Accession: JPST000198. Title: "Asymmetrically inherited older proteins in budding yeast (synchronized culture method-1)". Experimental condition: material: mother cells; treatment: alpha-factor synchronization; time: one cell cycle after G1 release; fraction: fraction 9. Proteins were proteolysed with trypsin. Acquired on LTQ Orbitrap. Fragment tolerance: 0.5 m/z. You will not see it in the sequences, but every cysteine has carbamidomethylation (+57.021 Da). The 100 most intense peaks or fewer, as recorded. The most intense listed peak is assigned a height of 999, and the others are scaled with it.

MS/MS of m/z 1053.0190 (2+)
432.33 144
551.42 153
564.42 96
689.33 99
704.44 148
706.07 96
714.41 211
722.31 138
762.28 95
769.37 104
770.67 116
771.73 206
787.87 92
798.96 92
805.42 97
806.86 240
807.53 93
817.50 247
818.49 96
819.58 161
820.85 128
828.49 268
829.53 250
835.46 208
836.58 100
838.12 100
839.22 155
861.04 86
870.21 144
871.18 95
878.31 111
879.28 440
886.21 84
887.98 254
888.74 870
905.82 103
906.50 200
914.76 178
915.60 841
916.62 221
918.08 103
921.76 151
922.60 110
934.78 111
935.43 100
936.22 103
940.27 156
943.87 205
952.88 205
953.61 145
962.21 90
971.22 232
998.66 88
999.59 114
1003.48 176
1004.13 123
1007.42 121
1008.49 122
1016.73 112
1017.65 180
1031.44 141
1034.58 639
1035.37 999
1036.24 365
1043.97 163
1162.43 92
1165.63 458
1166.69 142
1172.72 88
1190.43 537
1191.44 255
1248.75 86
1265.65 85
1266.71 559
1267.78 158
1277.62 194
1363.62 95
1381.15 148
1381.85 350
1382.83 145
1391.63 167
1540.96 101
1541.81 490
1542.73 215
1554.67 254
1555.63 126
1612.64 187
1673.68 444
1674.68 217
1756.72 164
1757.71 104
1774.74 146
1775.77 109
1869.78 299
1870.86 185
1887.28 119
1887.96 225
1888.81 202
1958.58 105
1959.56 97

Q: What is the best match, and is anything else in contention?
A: VTEYACDTIHSNYLTIAK[+6.0201]
Est. probability: 99%

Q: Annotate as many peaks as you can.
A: b9-H2O = 1035.37; y15^2 = 888.74; y8 = 915.60; y11 = 1266.71; b10 = 1190.43; y13 = 1541.81; y10 = 1165.63; b9-H2O+i = 1036.24; y12 = 1381.85; y7 = 828.49; b10+i = 1191.44; b13 = 1554.67; y8+i = 916.62; y13+i = 1542.73; y6 = 714.41; b11 = 1277.62; y17^2 = 1003.48; b12 = 1391.63; precursor-H2O^2 = 1043.97; y11+i = 1267.78; b8 = 940.27; b7 = 839.22; y5 = 551.42; y12+i = 1382.83; y10+i = 1166.69; b13+i = 1555.63; b5 = 564.42; y11-H2O = 1248.75

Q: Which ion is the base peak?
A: The ion b9-H2O accounts for m/z 1035.37: the first 9 residues (VTEYACDTI), charge 1+ after loss of water.

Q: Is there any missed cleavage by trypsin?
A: No, none.